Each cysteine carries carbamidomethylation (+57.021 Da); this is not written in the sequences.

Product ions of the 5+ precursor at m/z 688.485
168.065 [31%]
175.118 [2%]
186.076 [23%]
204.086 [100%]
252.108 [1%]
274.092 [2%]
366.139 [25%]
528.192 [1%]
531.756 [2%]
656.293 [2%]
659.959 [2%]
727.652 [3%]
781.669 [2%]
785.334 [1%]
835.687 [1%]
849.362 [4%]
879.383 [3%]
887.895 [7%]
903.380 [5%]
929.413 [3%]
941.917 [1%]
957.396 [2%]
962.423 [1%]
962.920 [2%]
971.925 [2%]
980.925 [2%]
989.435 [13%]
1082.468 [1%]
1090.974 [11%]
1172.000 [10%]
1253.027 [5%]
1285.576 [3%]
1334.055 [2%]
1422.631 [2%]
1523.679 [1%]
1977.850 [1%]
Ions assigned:
ox HexNAc-2H2O	168.07
y1	175.12
ox HexNAc-H2O	186.08
ox HexNAc	204.09
b2	252.11
ox HexHexNAc	366.14
ox Hex2HexNAc	528.19
y5	656.29
Y1^3+	659.96
Y2^3+	727.65
Y3^3+	781.67
y6	785.33
Y4^3+	835.69
Y0^2+	887.90
Y1^2+	989.44
Y2^2+	1090.97
Y3^2+	1172.00
Y4^2+	1253.03
y11	1285.58
Y5^2+	1334.06
y12	1422.63
y13	1523.68
Y1	1977.85
Peptide matches:
1) N[+1663.6082]HTHGACLVECPSHR: 0.90
Explained intensity: 90%; Cleavages seen: 6 of 14; Neutral mass: 3437.389 Da

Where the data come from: Proteins were subjected to digestion with trypsin. Acquired with HCD fragmentation.